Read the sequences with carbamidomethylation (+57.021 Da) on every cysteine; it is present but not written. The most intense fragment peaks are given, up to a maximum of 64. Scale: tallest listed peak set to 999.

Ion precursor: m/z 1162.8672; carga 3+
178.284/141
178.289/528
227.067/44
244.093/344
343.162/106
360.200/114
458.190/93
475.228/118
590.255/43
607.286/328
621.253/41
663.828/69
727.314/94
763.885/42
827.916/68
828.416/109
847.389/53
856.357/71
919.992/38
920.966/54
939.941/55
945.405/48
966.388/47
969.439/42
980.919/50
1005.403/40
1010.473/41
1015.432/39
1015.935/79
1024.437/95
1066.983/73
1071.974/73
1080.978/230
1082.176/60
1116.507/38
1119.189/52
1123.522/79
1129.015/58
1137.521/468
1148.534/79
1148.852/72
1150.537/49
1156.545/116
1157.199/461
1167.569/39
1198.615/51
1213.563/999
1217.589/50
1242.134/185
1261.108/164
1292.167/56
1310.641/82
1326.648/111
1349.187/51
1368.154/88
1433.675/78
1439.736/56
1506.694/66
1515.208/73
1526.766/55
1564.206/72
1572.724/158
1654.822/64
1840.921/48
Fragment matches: none made
Plausible peptides: not identified

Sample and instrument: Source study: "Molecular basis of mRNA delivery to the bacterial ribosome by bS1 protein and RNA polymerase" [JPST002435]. Sample organism: Escherichia coli. Sample conditions: fraction: peptide SEC fraction 6. Proteolytic enzyme: trypsin. Precursors were fragmented using HCD; instrument: Orbitrap Fusion Lumos.